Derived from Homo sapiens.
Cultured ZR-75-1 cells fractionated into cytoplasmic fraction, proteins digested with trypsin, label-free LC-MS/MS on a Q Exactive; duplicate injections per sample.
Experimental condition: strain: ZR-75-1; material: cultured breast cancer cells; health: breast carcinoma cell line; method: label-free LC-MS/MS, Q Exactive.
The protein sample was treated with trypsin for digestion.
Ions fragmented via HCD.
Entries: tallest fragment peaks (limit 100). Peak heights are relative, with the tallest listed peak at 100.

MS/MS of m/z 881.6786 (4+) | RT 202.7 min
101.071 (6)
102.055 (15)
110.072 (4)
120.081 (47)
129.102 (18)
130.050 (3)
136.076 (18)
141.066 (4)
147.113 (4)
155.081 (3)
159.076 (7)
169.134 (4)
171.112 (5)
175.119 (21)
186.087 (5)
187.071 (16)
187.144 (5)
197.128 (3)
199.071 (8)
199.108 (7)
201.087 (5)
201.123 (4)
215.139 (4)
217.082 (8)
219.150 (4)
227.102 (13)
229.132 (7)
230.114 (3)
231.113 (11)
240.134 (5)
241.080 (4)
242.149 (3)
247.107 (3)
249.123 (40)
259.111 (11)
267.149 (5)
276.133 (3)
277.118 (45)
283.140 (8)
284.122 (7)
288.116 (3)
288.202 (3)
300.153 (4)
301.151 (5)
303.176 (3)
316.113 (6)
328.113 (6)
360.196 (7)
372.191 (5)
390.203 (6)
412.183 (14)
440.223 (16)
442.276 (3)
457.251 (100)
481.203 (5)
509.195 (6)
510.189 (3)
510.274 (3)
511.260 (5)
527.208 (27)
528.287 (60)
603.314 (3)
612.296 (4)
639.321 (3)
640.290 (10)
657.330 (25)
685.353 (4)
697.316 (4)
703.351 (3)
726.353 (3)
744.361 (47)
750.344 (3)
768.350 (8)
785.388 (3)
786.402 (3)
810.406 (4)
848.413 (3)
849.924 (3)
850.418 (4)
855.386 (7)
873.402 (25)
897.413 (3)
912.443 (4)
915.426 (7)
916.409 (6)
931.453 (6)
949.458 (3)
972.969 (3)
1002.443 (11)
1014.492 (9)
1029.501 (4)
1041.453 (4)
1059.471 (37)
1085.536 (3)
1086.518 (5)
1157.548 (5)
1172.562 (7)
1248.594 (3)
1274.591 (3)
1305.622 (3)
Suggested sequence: EFLPEGQDIGAFVAEQKVEYTLGEESEAPGQR
Posterior probability: 0.99
Alternative assignments: -
Modified residues: none
Calculated mass: 3522.6791 Da
Error: +1.8 ppm
Bond coverage: 17 of 31
Annotated peaks: 457.251: y4, 528.287: y5, 744.361: y7, 120.081: immonium F, 277.118: b2, 249.123: a2, 1059.471: y10, 527.208: int. PEGQD, 657.330: y6, 873.402: y8, 175.119: y1, 136.076: immonium Y, 187.071: int. EG, 440.223: y4-NH3, 102.055: a1, 412.183: int. PEGQ, 227.102: int. PE, 259.111: b2-H2O, 1002.443: y9, 640.290: int. PEGQDI, 199.071: int. ES-H2O, 217.082: int. ES, 283.140: int. PGQ, 159.076: int. EG-CO, 229.132: y4^2, 284.122: int. PEG, 199.108: int. PE-CO, 360.196: y3, 855.386: y8-H2O, 1172.562: y11, 916.409: b8, 390.203: b3, 101.071: immonium Q, 316.113: int. GEE, 372.191: b3-H2O, 187.144: int. TL-CO, 171.112: int. IG, 1157.548: b11, 511.260: y5-NH3, 1086.518: b10, 186.087: int. GQ, 201.087: int. AE, 1041.453: y10-H2O, 1029.501: b9, 215.139: int. TL, 300.153: int. VAE, 288.116: int. SEA, 242.149: int. IGA, 303.176: y2, 639.321: y6-H2O, 155.081: int. PG, 197.128: int. TL-H2O, 726.353: y7-H2O, 276.133: int. GAF